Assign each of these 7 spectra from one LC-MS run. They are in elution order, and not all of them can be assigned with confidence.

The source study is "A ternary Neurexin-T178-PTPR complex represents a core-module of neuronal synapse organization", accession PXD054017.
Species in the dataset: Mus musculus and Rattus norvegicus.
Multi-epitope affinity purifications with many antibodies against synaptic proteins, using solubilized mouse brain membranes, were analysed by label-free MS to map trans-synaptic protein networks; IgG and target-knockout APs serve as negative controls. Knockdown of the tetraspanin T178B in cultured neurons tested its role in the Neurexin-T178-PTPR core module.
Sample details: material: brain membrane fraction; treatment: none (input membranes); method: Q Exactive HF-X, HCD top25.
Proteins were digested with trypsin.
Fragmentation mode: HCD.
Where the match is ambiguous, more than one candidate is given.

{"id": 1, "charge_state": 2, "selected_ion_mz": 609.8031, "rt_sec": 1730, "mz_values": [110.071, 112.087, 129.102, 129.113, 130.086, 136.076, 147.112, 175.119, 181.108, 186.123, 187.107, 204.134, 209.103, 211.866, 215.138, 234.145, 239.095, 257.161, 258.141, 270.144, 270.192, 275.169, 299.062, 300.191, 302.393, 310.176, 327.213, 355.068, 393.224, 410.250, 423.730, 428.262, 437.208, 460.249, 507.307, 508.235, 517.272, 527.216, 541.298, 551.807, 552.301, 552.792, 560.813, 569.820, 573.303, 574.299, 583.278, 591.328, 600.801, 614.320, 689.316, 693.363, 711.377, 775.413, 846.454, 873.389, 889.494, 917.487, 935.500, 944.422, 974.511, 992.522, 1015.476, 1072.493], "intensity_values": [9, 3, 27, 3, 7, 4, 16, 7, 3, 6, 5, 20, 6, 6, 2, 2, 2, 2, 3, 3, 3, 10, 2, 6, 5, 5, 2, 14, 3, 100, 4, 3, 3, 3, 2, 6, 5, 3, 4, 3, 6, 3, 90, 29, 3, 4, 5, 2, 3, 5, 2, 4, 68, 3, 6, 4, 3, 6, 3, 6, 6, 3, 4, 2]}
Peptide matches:
- RLGT[Phospho]PPGGGAAGK - confident
Fragment annotation: 112.087 R-NH3 immonium, 129.102 y1-H2O, 129.113 a1, 130.086 y1-NH3, 147.112 y1, 186.123 y2-H2O, 187.107 y2-NH3, 204.134 y2, 257.161 y3-H2O, 258.141 y3-NH3, 270.192 b2, 275.169 y3, 327.213 b3, 410.250 b4-H3PO4, 423.730 b10-H3PO4++, 437.208 PPGGGA internal, 460.249 y6, 507.307 b5-H3PO4, 517.272 y7, 560.813 precursor-H3PO4++, 600.801 precursor-H2O++, 614.320 y8, 711.377 y9, 775.413 b9-H3PO4, 846.454 b10-H3PO4, 873.389 b9, 917.487 b11-H3PO4, 944.422 b10, 974.511 b12-H3PO4, 1015.476 b11, 1072.493 b12

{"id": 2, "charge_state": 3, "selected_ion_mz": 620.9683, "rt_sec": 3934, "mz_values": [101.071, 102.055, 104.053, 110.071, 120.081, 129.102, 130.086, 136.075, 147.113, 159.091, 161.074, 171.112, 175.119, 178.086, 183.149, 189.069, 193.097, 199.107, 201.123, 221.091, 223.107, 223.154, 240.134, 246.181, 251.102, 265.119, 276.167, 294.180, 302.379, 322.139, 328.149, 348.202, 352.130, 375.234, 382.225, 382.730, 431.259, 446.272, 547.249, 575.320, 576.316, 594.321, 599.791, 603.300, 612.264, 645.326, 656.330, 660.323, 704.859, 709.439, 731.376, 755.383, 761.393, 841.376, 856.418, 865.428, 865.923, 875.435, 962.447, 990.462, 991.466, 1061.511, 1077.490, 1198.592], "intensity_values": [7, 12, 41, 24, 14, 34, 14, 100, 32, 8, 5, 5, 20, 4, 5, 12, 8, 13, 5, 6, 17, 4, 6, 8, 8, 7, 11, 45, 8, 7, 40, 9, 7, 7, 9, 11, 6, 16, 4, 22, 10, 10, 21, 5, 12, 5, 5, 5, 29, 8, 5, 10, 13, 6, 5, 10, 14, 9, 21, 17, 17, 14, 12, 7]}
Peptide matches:
- MGYTPLHVGC[Propionamide]HYGNIK - likely
Fragment annotation: 104.053 M immonium, 110.071 H immonium, 129.102 y1-H2O, 130.086 y1-NH3, 136.075 Y immonium, 147.113 y1, 161.074 a2, 171.112 TP-CO internal, 189.069 b2, 193.097 GY-CO internal, 199.107 TP internal, 221.091 GY internal, 265.119 YT internal, 322.139 GYT internal, 348.202 PLH internal, 352.130 b3, 431.259 y4, 594.321 y5, 599.791 y10++, 656.330 y11++, 704.859 y12++, 731.376 y6, 755.383 y13++, 856.418 y15-H2O++, 865.428 y15++, 865.923 y15++ iso1, 962.447 y8, 1061.511 y9, 1198.592 y10

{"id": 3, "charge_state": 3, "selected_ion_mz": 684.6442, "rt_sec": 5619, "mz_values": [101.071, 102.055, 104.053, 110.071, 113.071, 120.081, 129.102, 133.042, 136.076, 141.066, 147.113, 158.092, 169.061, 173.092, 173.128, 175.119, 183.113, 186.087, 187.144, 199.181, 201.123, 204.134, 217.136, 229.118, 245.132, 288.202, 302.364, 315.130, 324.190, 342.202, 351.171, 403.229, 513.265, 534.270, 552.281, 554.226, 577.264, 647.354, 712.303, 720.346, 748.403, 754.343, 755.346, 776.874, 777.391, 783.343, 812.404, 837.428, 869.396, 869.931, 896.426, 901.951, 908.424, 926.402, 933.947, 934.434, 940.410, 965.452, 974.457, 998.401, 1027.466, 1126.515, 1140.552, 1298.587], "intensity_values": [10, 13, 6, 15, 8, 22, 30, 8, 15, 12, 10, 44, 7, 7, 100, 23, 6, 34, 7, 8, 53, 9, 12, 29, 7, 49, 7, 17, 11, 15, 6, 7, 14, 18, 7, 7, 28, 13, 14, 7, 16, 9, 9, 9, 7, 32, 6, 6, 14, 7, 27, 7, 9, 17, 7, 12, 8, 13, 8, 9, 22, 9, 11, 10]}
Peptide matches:
- TVAESHEGEFGC[Carbamidomethyl]TLMDLR - confident
Fragment annotation: 102.055 E immonium, 104.053 M immonium, 110.071 H immonium, 120.081 F immonium, 133.042 C(cam) immonium, 158.092 y1-NH3, 173.128 a2, 175.119 y1, 183.113 b2-H2O, 201.123 b2, 217.136 LM-CO internal, 229.118 DL internal, 245.132 LM internal, 288.202 y2, 403.229 y3, 534.270 y4, 647.354 y5, 748.403 y6, 754.343 b7, 908.424 y7, 926.402 y16++, 965.452 y8, 1298.587 y11

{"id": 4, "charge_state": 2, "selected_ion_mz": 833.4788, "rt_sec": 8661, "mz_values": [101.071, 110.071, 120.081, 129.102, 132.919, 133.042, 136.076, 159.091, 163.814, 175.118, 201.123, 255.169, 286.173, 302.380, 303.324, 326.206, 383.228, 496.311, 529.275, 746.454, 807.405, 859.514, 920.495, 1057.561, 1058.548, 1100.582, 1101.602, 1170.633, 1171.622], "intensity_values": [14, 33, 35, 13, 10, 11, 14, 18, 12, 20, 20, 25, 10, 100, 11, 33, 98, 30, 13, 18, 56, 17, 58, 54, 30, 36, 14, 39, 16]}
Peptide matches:
- [Formyl]-ILAGILHLGNVGFASR - probable
Fragment annotation: 110.071 H immonium, 120.081 F immonium, 175.118 y1, 255.169 b2, 326.206 b3, 383.228 b4, 496.311 b5, 529.275 y10++, 746.454 b7, 807.405 y8, 920.495 y9, 1170.633 y11, 1171.622 y11 iso1

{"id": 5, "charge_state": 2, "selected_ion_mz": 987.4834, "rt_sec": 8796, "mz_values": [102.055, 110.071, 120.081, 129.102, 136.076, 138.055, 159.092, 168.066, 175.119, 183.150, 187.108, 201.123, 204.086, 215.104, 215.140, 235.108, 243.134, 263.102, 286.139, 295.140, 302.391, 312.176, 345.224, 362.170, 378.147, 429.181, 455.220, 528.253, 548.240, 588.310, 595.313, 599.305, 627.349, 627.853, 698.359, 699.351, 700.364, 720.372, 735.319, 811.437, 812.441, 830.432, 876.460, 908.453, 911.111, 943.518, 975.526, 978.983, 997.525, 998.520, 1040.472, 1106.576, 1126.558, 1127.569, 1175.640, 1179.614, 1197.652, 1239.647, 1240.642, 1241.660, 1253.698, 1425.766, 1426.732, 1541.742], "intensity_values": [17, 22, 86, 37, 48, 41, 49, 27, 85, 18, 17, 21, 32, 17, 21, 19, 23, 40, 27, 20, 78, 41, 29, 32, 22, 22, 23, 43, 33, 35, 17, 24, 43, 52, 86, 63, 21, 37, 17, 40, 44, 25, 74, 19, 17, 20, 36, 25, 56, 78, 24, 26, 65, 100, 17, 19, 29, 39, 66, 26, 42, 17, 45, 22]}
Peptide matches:
- FDVADWLEWLGLSEHR with an M+1 precursor - confident
Fragment annotation: 102.055 E immonium, 110.071 H immonium, 120.081 F immonium, 159.092 W immonium, 175.119 y1, 235.108 a2, 263.102 b2, 286.139 DVA internal, 312.176 y2, 362.170 b3, 528.253 y4, 548.240 b5, 698.359 y6, 699.351 y6 iso1, 700.364 y6 iso2, 811.437 y7, 812.441 y7 iso1, 997.525 y8, 998.520 y8 iso1, 1126.558 y9, 1127.569 y9 iso1, 1239.647 y10, 1240.642 y10 iso1, 1241.660 y10 iso2

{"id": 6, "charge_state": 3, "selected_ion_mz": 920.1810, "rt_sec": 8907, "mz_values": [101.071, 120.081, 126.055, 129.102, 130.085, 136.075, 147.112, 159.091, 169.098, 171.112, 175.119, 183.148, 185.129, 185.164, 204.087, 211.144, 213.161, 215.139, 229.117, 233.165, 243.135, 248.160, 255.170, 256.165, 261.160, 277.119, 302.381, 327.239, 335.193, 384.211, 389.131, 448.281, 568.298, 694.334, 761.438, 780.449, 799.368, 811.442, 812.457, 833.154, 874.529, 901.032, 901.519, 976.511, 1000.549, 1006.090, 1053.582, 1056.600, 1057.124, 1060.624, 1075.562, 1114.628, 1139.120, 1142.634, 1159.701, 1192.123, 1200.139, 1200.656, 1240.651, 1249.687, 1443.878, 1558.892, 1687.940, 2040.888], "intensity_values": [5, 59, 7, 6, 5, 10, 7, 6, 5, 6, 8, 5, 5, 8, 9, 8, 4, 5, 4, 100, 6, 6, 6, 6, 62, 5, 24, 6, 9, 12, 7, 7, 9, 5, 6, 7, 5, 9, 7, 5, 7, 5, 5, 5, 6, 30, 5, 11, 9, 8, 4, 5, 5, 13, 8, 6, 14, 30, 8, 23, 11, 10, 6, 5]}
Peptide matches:
- FIVDGDTPLIEN[Deamidated]GKVVSVIAELLSTK - probable
Fragment annotation: 120.081 F immonium, 129.102 y1-H2O, 130.085 y1-NH3, 147.112 y1, 159.091 y3-H2O++, 183.148 PL-CO internal, 185.129 IA internal, 185.164 IV-CO internal, 211.144 PL internal, 213.161 IV internal, 215.139 IE-CO internal, 233.165 a2, 243.135 IE internal, 248.160 y2, 261.160 b2, 327.239 KVV internal, 335.193 y3, 389.131 DGDT internal, 448.281 y4, 568.298 PLIEN[Deamidated] internal, 761.438 y7, 874.529 y8, 901.032 y17++, 901.519 y17++ iso1, 1006.090 y19++, 1053.582 b10-H2O, 1056.600 y20++, 1060.624 y10, 1142.634 y22++, 1159.701 y11, 1200.139 y23++, 1200.656 y23++ iso1, 1240.651 y24-H2O++, 1249.687 y24++, 1443.878 y14, 1558.892 y15, 1687.940 y16

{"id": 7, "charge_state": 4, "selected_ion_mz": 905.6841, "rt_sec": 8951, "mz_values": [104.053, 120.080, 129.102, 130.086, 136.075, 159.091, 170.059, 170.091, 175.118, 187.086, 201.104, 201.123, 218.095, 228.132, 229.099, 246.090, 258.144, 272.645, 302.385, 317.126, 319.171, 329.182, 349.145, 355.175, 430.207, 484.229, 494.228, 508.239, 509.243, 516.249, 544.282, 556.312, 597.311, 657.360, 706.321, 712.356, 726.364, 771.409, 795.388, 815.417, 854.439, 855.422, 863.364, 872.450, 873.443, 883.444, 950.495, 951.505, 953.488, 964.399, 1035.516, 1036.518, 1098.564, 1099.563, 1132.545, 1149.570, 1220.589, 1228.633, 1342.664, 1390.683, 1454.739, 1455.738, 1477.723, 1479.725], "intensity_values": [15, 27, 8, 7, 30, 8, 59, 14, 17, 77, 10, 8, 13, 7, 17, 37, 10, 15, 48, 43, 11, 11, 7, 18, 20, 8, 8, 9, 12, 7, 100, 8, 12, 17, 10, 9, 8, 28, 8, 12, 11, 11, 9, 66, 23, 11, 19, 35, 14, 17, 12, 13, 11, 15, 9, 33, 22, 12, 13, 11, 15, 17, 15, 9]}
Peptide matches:
- NMALFEEEMDTSPM[Oxidation]VSSLLSGLANYTNLPQGSR with an M+1 precursor - possible
- NMALFEEEM[Oxidation]DTSPMVSSLLSGLANYTNLPQGSR with an M+1 precursor - unlikely
- NMALFEEEMDTSP[Oxidation]MVSSLLSGLANYTNLPQGSR with an M+1 precursor - unlikely
Fragment annotation (first sequence): 104.053 M immonium, 120.080 F immonium, 136.075 Y immonium, 175.118 y1, 201.123 SL internal, 218.095 a2, 228.132 NL internal, 246.090 b2, 258.144 LSG internal, 272.645 y5++, 317.126 b3, 319.171 y3, 329.182 y6++, 349.145 ANY internal, 430.207 b4, 544.282 y5, 657.360 y6, 706.321 b6, 771.409 y7, 854.439 y8-H2O, 855.422 y8-NH3, 872.450 y8, 873.443 y8 iso1, 964.399 b8, 1035.516 y9, 1036.518 y9 iso1, 1132.545 y10-NH3, 1149.570 y10, 1220.589 y11, 1390.683 y13, 1477.723 y14